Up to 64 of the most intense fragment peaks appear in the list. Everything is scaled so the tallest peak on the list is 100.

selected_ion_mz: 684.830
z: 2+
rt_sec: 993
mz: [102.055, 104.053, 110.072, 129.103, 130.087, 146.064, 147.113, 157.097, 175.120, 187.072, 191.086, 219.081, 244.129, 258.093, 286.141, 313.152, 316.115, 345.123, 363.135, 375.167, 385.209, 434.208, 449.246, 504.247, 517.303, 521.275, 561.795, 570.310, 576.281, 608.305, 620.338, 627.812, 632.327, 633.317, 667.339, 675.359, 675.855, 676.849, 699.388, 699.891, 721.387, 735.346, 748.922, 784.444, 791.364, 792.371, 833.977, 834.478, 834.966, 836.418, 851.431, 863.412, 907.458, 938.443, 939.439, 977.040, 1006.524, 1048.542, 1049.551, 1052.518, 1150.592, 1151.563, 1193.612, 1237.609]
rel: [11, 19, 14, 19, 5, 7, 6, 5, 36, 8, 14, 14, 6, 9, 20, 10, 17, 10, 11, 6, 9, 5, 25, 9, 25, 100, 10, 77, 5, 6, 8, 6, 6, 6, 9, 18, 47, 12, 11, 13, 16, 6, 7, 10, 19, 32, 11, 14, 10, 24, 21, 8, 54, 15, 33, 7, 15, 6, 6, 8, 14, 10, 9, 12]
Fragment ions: 104.05 is immonium M | 129.10 is y(1)-H2O | 130.09 is y(1)-NH3 | 147.11 is y(1) | 191.09 is a(2) | 219.08 is b(2) | 244.13 is int. GSV | 258.09 is b(3)-H2O | 286.14 is int. VAD | 345.12 is b(4)-H2O | 363.14 is b(4) | 375.17 is int. PNY | 504.25 is y(4)-NH3 | 521.28 is y(4) | 620.34 is y(5) | 721.39 is y(6) | 836.42 is y(7) | 907.46 is y(8) | 1006.52 is y(9) | 1237.61 is y(12)
Best match: MSGSVADTVPNYK (99%)
Modified residues: none; Molecular formula: C58H93N15O21S; Theoretical neutral mass: 1367.6391 Da; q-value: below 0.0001; Source protein: PIN domain protein (DEACI_0696, A0A8S0XV71); Residues: 169-181; Taxon: Acididesulfobacillus acetoxydans; Neutral mass: 1367.645 Da

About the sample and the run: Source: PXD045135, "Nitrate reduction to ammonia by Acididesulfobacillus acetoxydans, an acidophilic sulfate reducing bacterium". This sample is of Acididesulfobacillus acetoxydans origin. Recorded for this sample: strain: DSM 29876; material: cells; medium: anoxic basal medium with glycerol and yeast extract; time: mid-exponential phase; treatment: nitrate as electron acceptor (20 mM nitrate). Protein digestion was performed with trypsin. The peptide ions were fragmented by HCD; the mass spectrometer was Orbitrap Exploris 480.